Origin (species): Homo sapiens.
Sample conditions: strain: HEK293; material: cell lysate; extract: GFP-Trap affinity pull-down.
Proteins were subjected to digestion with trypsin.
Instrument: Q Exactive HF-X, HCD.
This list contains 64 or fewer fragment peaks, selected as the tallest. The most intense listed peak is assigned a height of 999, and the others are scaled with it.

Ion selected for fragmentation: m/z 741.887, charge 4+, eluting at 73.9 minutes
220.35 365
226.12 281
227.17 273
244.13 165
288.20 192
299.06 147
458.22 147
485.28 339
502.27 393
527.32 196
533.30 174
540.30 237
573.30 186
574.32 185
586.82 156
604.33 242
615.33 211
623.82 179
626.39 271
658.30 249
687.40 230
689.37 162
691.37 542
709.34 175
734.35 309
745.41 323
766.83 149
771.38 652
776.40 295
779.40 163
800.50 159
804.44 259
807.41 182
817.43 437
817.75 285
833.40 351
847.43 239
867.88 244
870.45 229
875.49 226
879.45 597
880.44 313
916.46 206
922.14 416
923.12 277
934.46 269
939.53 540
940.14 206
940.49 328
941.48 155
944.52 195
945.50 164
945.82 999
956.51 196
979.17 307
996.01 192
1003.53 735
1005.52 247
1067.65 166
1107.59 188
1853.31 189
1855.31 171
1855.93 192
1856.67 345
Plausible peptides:
1) GSVAGGAVYLVYDQELLGPSDKSQAALQK	toss-up, 60%
Ions assigned: 226.12 = b3-H2O+, 244.13 = b3+, 586.82 = y11++, 615.33 = y12++, 745.41 = y7+, 956.51 = b11-H2O+, 996.01 = y18++